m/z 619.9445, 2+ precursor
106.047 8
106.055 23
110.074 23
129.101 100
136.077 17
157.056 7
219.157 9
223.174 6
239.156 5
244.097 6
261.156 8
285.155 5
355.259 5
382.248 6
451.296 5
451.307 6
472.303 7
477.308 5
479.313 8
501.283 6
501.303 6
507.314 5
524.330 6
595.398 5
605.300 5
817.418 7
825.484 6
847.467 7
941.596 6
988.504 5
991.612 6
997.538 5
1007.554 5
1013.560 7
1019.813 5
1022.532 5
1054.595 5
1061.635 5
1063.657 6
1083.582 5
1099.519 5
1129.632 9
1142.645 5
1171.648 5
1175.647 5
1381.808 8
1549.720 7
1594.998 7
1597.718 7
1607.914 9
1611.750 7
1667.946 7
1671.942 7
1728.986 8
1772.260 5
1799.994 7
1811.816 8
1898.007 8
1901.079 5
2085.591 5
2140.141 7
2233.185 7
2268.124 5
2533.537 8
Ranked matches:
#1 KGALKKVLAKAL-[-0.9840], probability 0.60
#2 something unlisted, probability 0.40
Fragment annotation: none made

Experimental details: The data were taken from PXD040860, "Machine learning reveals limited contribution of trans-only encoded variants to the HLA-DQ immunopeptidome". The origin of the sample is Homo sapiens. Sample details: run type: fraction series; strain: IHW09090; material: HLA-homozygous B lymphoblastoid cells; medium: RPMI with 15% fetal bovine serum and sodium pyruvate; extract: HLA-DQ-bound peptides (SPVL3 antibody affinity eluate); fraction: RP-HPLC fraction 23. Measurement was carried out with no protease digestion. Measured on TripleTOF 5600.